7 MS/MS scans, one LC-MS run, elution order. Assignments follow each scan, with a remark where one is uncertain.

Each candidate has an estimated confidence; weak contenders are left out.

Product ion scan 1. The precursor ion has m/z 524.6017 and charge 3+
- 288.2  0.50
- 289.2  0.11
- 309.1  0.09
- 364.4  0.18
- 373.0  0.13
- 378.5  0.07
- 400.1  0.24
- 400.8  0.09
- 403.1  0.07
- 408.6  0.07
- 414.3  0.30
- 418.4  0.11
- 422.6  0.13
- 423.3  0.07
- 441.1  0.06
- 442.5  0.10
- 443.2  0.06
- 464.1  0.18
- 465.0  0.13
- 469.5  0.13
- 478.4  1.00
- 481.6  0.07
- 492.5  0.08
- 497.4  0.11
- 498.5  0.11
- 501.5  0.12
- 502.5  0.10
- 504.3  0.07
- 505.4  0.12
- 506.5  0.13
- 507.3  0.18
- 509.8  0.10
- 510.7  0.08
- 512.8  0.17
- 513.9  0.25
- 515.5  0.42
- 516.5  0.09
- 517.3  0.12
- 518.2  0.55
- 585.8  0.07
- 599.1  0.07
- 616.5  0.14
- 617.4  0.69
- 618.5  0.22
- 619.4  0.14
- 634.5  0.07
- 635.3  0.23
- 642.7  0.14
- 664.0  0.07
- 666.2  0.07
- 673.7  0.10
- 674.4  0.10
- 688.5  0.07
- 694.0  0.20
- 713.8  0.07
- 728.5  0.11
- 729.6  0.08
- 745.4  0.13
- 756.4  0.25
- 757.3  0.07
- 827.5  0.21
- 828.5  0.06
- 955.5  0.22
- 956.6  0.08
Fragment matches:
288.2	y2 +IR
518.2	y4 +N(+0.98)D
617.4	y5 +V
309.1	y5++
745.4	y6 +Q
408.6	y7++ +A
423.3	b4
756.4	b7 +LGY
827.5	b8 +A
414.3	b8++
955.5	b9 +Q
478.4	b9++
618.5	y5 isotope
757.3	b7 isotope
828.5	b8 isotope
956.6	b9 isotope
Assignment: AVHDLGYAQVN(+0.98)DIR (prob. 98%)
Modified residues: deamidation on N11
Monoisotopic mass: 1570.7740 Da
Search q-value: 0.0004
Protein's organism: Staphylococcus aureus

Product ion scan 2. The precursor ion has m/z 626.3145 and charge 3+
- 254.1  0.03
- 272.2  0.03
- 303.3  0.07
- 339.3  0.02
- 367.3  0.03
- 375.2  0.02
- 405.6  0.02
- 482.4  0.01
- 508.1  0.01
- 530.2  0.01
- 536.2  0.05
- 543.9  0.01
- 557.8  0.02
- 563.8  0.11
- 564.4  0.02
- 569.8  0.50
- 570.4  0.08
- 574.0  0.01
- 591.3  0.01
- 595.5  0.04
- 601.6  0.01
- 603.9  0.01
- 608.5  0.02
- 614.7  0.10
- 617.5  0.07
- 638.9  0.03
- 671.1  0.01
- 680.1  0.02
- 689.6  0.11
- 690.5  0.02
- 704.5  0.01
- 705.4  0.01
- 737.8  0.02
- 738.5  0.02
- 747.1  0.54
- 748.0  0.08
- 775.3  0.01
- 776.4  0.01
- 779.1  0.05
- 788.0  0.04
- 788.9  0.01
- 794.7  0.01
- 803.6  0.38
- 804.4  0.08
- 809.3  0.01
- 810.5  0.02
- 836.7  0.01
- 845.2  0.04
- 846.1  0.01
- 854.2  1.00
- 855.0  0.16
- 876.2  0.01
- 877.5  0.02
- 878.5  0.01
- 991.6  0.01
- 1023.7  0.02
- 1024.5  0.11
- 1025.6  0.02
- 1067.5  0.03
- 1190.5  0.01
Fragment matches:
303.3	y2 +KR
595.5	y9++
638.9	y10++ +S
689.6	y11++ +T
747.1	y12++ +N(+0.98)
803.6	y13++ +I
536.2	y13+++
854.2	y14++ +T
569.8	y14+++
272.2	b3 +GIT
1067.5	b10
788.0	b14++
737.8	y12-H2O++
563.8	y14-H2O+++
254.1	b3-H2O
367.3	b4-H2O
779.1	b14-H2O++
Assignment: GITIN(+0.98)TSHIEYQTDKR (prob. 85%) or something unlisted (prob. 15%)
Modified residues: deamidation on N5
Monoisotopic mass: 1875.9327 Da
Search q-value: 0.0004
Protein's organism: Staphylococcus aureus

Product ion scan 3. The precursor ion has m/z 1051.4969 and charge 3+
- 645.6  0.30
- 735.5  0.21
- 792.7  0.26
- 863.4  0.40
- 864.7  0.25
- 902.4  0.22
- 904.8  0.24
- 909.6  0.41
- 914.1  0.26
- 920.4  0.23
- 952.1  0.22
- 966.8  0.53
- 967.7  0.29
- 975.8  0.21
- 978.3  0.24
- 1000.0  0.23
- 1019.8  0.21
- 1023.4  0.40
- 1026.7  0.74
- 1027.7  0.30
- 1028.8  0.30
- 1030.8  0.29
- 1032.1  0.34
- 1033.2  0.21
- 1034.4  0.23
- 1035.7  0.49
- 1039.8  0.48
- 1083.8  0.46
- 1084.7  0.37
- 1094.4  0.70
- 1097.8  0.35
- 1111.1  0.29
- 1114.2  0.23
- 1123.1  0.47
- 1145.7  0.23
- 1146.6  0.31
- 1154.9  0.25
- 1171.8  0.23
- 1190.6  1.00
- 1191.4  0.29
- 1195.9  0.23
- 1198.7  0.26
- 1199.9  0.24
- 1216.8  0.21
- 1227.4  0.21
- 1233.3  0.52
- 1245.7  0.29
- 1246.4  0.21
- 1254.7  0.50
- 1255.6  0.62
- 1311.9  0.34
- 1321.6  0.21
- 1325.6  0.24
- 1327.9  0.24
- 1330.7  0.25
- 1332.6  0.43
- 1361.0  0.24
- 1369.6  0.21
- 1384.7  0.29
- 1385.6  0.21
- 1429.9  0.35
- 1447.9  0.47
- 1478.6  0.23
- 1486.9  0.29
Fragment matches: nothing assigned
Assignment: unassigned

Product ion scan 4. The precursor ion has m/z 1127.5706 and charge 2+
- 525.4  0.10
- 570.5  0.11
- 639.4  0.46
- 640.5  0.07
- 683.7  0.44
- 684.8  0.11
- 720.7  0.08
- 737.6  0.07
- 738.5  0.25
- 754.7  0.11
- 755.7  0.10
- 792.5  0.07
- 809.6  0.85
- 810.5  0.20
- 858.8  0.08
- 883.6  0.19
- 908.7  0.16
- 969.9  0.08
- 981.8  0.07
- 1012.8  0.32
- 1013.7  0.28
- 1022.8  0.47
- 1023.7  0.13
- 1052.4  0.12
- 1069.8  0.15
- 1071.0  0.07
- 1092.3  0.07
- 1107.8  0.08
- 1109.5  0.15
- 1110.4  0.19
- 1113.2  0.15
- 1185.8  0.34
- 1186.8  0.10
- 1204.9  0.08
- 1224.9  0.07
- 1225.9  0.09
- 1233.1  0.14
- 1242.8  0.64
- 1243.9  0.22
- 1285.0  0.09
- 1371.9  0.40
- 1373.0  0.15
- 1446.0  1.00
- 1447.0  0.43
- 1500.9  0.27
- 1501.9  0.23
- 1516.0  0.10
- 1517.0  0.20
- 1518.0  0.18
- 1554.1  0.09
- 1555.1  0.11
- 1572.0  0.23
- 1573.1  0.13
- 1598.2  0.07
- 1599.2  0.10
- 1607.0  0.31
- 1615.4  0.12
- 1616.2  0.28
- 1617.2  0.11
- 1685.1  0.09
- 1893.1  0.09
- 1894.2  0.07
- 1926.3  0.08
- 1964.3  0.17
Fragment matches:
525.4	y5
639.4	y6 +N
738.5	y7 +V
809.6	y8 +A
908.7	y9 +V
1022.8	y10 +N
1185.8	y11 +Y
1242.8	y12 +G
1371.9	y13 +E
1500.9	y14 +E
1572.0	y15 +A
1685.1	y16 +L
1926.3	y18 +LQ
570.5	b5
683.7	b6 +L
754.7	b7 +A
883.6	b8 +E
1012.8	b9 +E
1069.8	b10 +G
1446.0	b13 +YNV
1517.0	b14 +A
1893.1	b17 +VNY
1964.3	b18 +A
720.7	y7-H2O
792.5	y8-NH3
1224.9	y12-H2O
737.6	b7-NH3
640.5	y6 isotope
684.8	b6 isotope
810.5	y8 isotope
1023.7	y10 isotope
1071.0	b10 isotope
1186.8	y11 isotope
1243.9	y12 isotope
1373.0	y13 isotope
1447.0	b13 isotope
1501.9	y14 isotope
1518.0	b14 isotope
1573.1	y15 isotope
1894.2	b17 isotope
Assignment: (+57.02)-SIALQLAEEGYNVAVNYAGSK (prob. 70%) or something unlisted (prob. 30%)

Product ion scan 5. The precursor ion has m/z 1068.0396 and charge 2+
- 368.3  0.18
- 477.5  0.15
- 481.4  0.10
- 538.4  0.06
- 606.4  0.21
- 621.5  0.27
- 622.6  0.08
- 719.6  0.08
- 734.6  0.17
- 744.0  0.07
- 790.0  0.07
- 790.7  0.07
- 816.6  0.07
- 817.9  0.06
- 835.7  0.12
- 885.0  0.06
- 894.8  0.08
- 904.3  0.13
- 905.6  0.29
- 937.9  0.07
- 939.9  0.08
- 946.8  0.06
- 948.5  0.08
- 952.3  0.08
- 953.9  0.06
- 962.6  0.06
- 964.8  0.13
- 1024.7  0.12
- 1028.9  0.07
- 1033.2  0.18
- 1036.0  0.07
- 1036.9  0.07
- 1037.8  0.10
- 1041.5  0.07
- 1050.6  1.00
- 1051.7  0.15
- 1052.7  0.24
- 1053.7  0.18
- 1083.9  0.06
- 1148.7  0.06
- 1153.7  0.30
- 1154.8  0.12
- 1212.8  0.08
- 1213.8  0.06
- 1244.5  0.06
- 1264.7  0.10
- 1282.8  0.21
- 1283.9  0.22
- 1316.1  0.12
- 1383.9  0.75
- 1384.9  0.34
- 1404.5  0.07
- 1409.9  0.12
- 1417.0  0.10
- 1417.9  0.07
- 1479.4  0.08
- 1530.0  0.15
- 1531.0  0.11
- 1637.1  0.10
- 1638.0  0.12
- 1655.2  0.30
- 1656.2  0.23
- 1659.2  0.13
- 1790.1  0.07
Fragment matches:
477.5	y4
606.4	y5 +E
719.6	y6 +I
790.7	y7 +A
905.6	y8 +D
1052.7	y9 +F
1153.7	y10 +T
1282.8	y11 +E
1383.9	y12 +T
1655.2	y15 +GTL
368.3	b3 +(+26.02)-VNQ
481.4	b4 +I
538.4	b5 +G
1083.9	b10
1417.0	b13 +FDA
1530.0	b14 +I
1659.2	b15 +E
1790.1	b16 +M
1264.7	y11-H2O
1637.1	y15-H2O
1638.0	y15-NH3
939.9	y17-H2O++
621.5	b6-H2O
734.6	b7-H2O
835.7	b8-H2O
964.8	b9-H2O
1212.8	b11-H2O
1053.7	y9 isotope
1154.8	y10 isotope
1384.9	y12 isotope
1417.9	b13 isotope
1531.0	b14 isotope
1656.2	y15 isotope
Assignment: (+26.02)-VNQIGTLTETFDAIEMAQK (prob. 85%) or something unlisted (prob. 15%)
Modified residues: an acetaldehyde adduct on the N-terminus
Monoisotopic mass: 2134.0616 Da
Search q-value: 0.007
Protein's organism: Staphylococcus aureus

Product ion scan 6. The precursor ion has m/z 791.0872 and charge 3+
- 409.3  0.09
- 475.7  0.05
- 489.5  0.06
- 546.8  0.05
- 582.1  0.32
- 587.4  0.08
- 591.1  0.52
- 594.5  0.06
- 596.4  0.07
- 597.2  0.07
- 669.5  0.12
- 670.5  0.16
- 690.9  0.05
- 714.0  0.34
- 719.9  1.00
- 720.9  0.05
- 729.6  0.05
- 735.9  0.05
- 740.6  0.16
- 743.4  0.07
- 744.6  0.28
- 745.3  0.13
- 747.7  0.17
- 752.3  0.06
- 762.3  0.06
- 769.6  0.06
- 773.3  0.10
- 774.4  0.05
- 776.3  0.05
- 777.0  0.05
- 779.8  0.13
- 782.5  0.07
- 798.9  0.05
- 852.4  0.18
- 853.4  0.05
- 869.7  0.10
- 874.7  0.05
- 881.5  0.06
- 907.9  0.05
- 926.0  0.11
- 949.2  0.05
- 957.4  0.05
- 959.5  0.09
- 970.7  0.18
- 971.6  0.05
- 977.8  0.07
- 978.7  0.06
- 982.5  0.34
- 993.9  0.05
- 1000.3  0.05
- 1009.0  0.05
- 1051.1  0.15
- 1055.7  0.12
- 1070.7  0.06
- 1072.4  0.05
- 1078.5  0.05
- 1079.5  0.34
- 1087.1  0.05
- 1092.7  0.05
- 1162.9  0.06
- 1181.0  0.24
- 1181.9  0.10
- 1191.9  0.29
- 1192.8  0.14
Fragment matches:
409.3	y3 +FSR
669.5	y5 +FL
740.6	y6 +A
869.7	y7 +E
970.7	y8 +T
1181.0	y10 +PL
591.1	y10++
744.6	y13++ +HGL
1079.5	y18++
719.9	y18+++
1191.9	b10
852.4	b15++
926.0	b16++ +F
1055.7	b18++ +LF
582.1	y10-H2O++
971.6	y8 isotope
1181.9	y10 isotope
1192.8	b10 isotope
Assignment: DVPQIIW(+31.99)HGLPLTEAFLFSR (prob. 85%) or something unlisted (prob. 15%)
Modified residues: dioxidation on W7
Monoisotopic mass: 2370.2372 Da
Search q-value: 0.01
Protein's organism: Staphylococcus aureus

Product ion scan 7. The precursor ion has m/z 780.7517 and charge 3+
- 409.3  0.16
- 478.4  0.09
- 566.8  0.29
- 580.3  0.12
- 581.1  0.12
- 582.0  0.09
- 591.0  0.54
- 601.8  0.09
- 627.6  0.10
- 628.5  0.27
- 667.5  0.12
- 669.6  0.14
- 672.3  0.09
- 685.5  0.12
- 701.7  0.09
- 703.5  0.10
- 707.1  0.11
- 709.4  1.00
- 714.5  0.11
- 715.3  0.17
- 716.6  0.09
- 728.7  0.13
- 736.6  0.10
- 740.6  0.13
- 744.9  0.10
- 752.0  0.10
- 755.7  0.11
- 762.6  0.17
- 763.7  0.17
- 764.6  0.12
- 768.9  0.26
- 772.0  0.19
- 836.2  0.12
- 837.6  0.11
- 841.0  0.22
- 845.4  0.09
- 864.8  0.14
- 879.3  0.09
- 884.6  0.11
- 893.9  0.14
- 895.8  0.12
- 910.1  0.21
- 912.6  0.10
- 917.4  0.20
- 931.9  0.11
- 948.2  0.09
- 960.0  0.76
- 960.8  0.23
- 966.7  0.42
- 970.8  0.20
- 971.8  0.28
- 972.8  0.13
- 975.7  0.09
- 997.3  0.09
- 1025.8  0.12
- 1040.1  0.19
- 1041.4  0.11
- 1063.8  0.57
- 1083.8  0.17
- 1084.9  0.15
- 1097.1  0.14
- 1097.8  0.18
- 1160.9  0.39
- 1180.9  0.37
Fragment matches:
409.3	y3 +FSR
669.6	y5 +FL
740.6	y6 +A
970.8	y8 +TE
1180.9	y10 +PL
591.0	y10++
744.9	y13++ +HGL
837.6	y14++ +W
1063.8	y18++
667.5	b6
1160.9	b10
910.1	b16++
966.7	b17++ +L
1083.8	y9 or b19++
Assignment: DVPQ(+0.98)IIWHGLPLTEAFLFSR (prob. 95%)
Modified residues: deamidation on Q4
Monoisotopic mass: 2339.2314 Da
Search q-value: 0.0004
Protein's organism: Staphylococcus aureus

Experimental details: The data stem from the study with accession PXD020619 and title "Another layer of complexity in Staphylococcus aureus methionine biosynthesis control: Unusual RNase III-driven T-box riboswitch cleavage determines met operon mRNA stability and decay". Derived from Staphylococcus aureus subsp. aureus str. Newman. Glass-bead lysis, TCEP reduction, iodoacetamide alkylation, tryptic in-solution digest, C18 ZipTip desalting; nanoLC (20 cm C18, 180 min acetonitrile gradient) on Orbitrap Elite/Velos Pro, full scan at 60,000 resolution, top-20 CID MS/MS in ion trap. The sample was digested using trypsin. Fragmentation: CID. Expect fragment mass errors of up to 0.5 m/z.